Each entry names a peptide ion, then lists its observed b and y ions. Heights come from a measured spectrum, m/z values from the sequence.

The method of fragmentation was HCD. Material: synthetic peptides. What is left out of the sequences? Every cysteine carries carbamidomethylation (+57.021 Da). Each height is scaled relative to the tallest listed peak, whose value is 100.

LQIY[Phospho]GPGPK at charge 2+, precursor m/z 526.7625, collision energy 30
1) pico 242.150 intens. 42 <b2>
2) pico 244.166 intens. 4 <y2>
3) pico 301.187 intens. 2 <y3>
4) pico 355.234 intens. 2 <b3>
5) pico 398.240 intens. 8 <y4>
6) pico 406.191 intens. 5 <y7++>
7) pico 455.261 intens. 15 <y5>
8) pico 470.220 intens. 4 <y8++>
9) pico 698.291 intens. 44 <y6>
10) pico 811.375 intens. 100 <y7>
11) pico 939.434 intens. 2 <y8>

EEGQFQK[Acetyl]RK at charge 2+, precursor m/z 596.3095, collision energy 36
1) pico 147.113 intens. 8 <y1>
2) pico 259.092 intens. 14 <b2>
3) pico 301.193 intens. 2 <y4++>
4) pico 303.214 intens. 23 <y2>
5) pico 374.727 intens. 19 <y5++>
6) pico 438.756 intens. 7 <y6++>
7) pico 444.173 intens. 4 <b4>
8) pico 467.267 intens. 58 <y7++>
9) pico 473.319 intens. 33 <y3>
10) pico 531.788 intens. 16 <y8++>
11) pico 601.378 intens. 63 <y4>
12) pico 748.446 intens. 100 <y5>
13) pico 876.505 intens. 13 <y6>
14) pico 933.526 intens. 63 <y7>
15) pico 1045.506 intens. 7 <b8>
16) pico 1062.569 intens. 4 <y8>

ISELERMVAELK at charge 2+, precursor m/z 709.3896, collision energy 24
1) pico 147.113 intens. 31 <y1>
2) pico 201.123 intens. 3 <b2>
3) pico 260.197 intens. 84 <y2>
4) pico 389.239 intens. 8 <y3>
5) pico 460.277 intens. 15 <y4>
6) pico 515.273 intens. 2 <b9++>
7) pico 544.810 intens. 9 <y9++>
8) pico 579.795 intens. 22 <b10++>
9) pico 609.332 intens. 7 <y10++>
10) pico 636.337 intens. 11 <b11++>
11) pico 652.848 intens. 13 <y11++>
12) pico 728.394 intens. 2 <b6>
13) pico 846.487 intens. 8 <y7>
14) pico 859.434 intens. 3 <b7>
15) pico 958.503 intens. 23 <b8>
16) pico 1029.540 intens. 15 <b9>
17) pico 1158.582 intens. 100 <b10>
18) pico 1271.666 intens. 35 <b11>

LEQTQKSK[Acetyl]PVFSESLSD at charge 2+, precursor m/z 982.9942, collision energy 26
1) pico 134.045 intens. 1 <y1>
2) pico 221.077 intens. 17 <y2>
3) pico 243.134 intens. 6 <b2>
4) pico 334.161 intens. 6 <y3>
5) pico 371.193 intens. 12 <b3>
6) pico 421.193 intens. 7 <y4>
7) pico 472.240 intens. 2 <b4>
8) pico 550.235 intens. 6 <y5>
9) pico 591.330 intens. 15 <b10++>
10) pico 600.299 intens. 11 <b5>
11) pico 637.268 intens. 15 <y6>
12) pico 664.864 intens. 16 <b11++>
13) pico 708.380 intens. 7 <b12++>
14) pico 728.394 intens. 7 <b6>
15) pico 772.901 intens. 9 <b13++>
16) pico 784.336 intens. 19 <y7>
17) pico 815.426 intens. 10 <b7>
18) pico 816.417 intens. 19 <b14++>
19) pico 861.931 intens. 5 <y15++>
20) pico 872.959 intens. 6 <b15++>
21) pico 916.475 intens. 12 <b16++>
22) pico 980.457 intens. 60 <y9>
23) pico 985.531 intens. 100 <b8>
24) pico 1150.563 intens. 7 <y10>
25) pico 1181.652 intens. 44 <b10>
26) pico 1237.595 intens. 2 <y11>
27) pico 1328.721 intens. 34 <b11>
28) pico 1365.690 intens. 8 <y12>
29) pico 1415.753 intens. 8 <b12>
30) pico 1544.796 intens. 10 <b13>
31) pico 1594.796 intens. 3 <y14>
32) pico 1631.828 intens. 2 <b14>

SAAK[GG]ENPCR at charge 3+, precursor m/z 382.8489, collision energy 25
1) pico 159.076 intens. 32 <b2>
2) pico 175.119 intens. 10 <y1>
3) pico 216.605 intens. 48 <y3++>
4) pico 230.114 intens. 3 <b3>
5) pico 335.150 intens. 10 <y2>
6) pico 432.202 intens. 100 <y3>
7) pico 459.217 intens. 12 <y6++>
8) pico 472.251 intens. 3 <b4>
9) pico 494.735 intens. 25 <y7++>
10) pico 530.254 intens. 6 <y8++>
11) pico 546.245 intens. 20 <y4>
12) pico 601.294 intens. 8 <b5>
13) pico 675.288 intens. 27 <y5>
14) pico 715.337 intens. 3 <b6>

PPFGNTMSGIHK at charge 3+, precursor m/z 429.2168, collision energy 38
1) pico 147.113 intens. 22 <y1>
2) pico 195.113 intens. 7 <b2>
3) pico 271.158 intens. 5 <y5++>
4) pico 284.172 intens. 100 <y2>
5) pico 342.181 intens. 20 <b3>
6) pico 397.256 intens. 7 <y3>
7) pico 399.203 intens. 50 <b4>
8) pico 454.277 intens. 23 <y4>
9) pico 513.246 intens. 69 <b5>
10) pico 541.309 intens. 82 <y5>
11) pico 570.269 intens. 14 <b11++>
12) pico 614.293 intens. 43 <b6>
13) pico 672.350 intens. 9 <y6>
14) pico 773.397 intens. 1 <y7>
15) pico 944.462 intens. 3 <y9>
16) pico 1091.530 intens. 2 <y10>

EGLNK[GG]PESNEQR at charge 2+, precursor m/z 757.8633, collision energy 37
1) pico 175.119 intens. 5 <y1>
2) pico 187.071 intens. 4 <b2>
3) pico 300.155 intens. 2 <b3>
4) pico 303.178 intens. 9 <y2>
5) pico 414.198 intens. 1 <b4>
6) pico 430.199 intens. 2 <y7++>
7) pico 432.220 intens. 2 <y3>
8) pico 546.263 intens. 3 <y4>
9) pico 551.268 intens. 2 <y8++>
10) pico 633.295 intens. 12 <y5>
11) pico 656.336 intens. 2 <b5>
12) pico 762.338 intens. 6 <y6>
13) pico 859.390 intens. 100 <y7>
14) pico 1101.528 intens. 8 <y8>
15) pico 1215.571 intens. 5 <y9>

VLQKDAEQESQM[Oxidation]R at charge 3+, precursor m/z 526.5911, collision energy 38
1) pico 175.119 intens. 29 <y1>
2) pico 213.160 intens. 47 <b2>
3) pico 225.610 intens. 1 <y3++>
4) pico 269.126 intens. 7 <y4++>
5) pico 322.154 intens. 21 <y2>
6) pico 341.218 intens. 10 <b3>
7) pico 392.714 intens. 1 <b7++>
8) pico 450.213 intens. 25 <y3>
9) pico 537.245 intens. 100 <y4>
10) pico 619.278 intens. 26 <y10++>
11) pico 655.377 intens. 14 <b6>
12) pico 666.288 intens. 89 <y5>
13) pico 683.307 intens. 16 <y11++>
14) pico 739.849 intens. 5 <y12++>
15) pico 784.420 intens. 18 <b7>
16) pico 794.346 intens. 34 <y6>
17) pico 923.389 intens. 15 <y7>
18) pico 994.426 intens. 16 <y8>
19) pico 1109.453 intens. 27 <y9>
20) pico 1237.548 intens. 5 <y10>

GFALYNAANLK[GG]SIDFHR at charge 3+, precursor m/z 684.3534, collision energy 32
1) pico 175.119 intens. 22 <y1>
2) pico 205.097 intens. 94 <b2>
3) pico 276.134 intens. 95 <b3>
4) pico 312.178 intens. 15 <y2>
5) pico 389.218 intens. 7 <b4>
6) pico 459.246 intens. 42 <y3>
7) pico 508.767 intens. 7 <y7++>
8) pico 565.309 intens. 12 <y8++>
9) pico 574.273 intens. 34 <y4>
10) pico 622.331 intens. 14 <y9++>
11) pico 657.849 intens. 22 <y10++>
12) pico 687.357 intens. 20 <y5>
13) pico 693.368 intens. 30 <y11++>
14) pico 737.362 intens. 2 <b7>
15) pico 750.389 intens. 30 <y12++>
16) pico 774.389 intens. 100 <y6>
17) pico 831.921 intens. 44 <y13++>
18) pico 888.463 intens. 15 <y14++>
19) pico 922.442 intens. 2 <b9>
20) pico 923.982 intens. 11 <y15++>
21) pico 1016.527 intens. 55 <y7>
22) pico 1129.611 intens. 30 <y8>
23) pico 1243.654 intens. 36 <y9>
24) pico 1314.691 intens. 23 <y10>
25) pico 1385.728 intens. 9 <y11>
26) pico 1499.771 intens. 5 <y12>

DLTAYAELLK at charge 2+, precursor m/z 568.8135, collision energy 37
1) pico 147.113 intens. 45 <y1>
2) pico 229.118 intens. 100 <b2>
3) pico 260.197 intens. 50 <y2>
4) pico 330.166 intens. 25 <b3>
5) pico 373.281 intens. 50 <y3>
6) pico 502.324 intens. 30 <y4>
7) pico 573.361 intens. 60 <y5>
8) pico 736.424 intens. 85 <y6>
9) pico 807.461 intens. 55 <y7>
10) pico 908.509 intens. 50 <y8>

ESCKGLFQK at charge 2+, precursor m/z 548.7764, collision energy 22
1) pico 147.113 intens. 66 <y1>
2) pico 217.082 intens. 10 <b2>
3) pico 275.171 intens. 26 <y2>
4) pico 377.113 intens. 11 <b3>
5) pico 422.240 intens. 34 <y3>
6) pico 440.739 intens. 60 <y7++>
7) pico 475.724 intens. 10 <b8++>
8) pico 484.255 intens. 100 <y8++>
9) pico 505.208 intens. 7 <b4>
10) pico 535.324 intens. 9 <y4>
11) pico 562.229 intens. 5 <b5>
12) pico 592.345 intens. 89 <y5>
13) pico 675.313 intens. 16 <b6>
14) pico 720.440 intens. 27 <y6>
15) pico 822.381 intens. 22 <b7>
16) pico 880.471 intens. 21 <y7>
17) pico 950.440 intens. 32 <b8>
18) pico 967.503 intens. 3 <y8>

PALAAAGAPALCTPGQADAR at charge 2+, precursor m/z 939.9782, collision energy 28
1) pico 169.097 intens. 9 <b2>
2) pico 175.119 intens. 1 <y1>
3) pico 246.156 intens. 9 <y2>
4) pico 282.181 intens. 16 <b3>
5) pico 353.218 intens. 17 <b4>
6) pico 361.183 intens. 2 <y3>
7) pico 424.255 intens. 19 <b5>
8) pico 432.220 intens. 3 <y4>
9) pico 495.293 intens. 18 <b6>
10) pico 552.314 intens. 21 <b7>
11) pico 623.351 intens. 41 <b8>
12) pico 628.806 intens. 6 <y12++>
13) pico 714.353 intens. 16 <y7>
14) pico 720.404 intens. 2 <b9>
15) pico 791.441 intens. 2 <b10>
16) pico 815.401 intens. 6 <y8>
17) pico 904.525 intens. 2 <b11>
18) pico 975.431 intens. 11 <y9>
19) pico 1064.556 intens. 2 <b12>
20) pico 1088.515 intens. 6 <y10>
21) pico 1159.552 intens. 4 <y11>
22) pico 1165.603 intens. 3 <b13>
23) pico 1256.605 intens. 100 <y12>
24) pico 1327.642 intens. 8 <y13>
25) pico 1384.664 intens. 28 <y14>
26) pico 1455.701 intens. 14 <y15>
27) pico 1526.738 intens. 6 <y16>
28) pico 1597.775 intens. 2 <y17>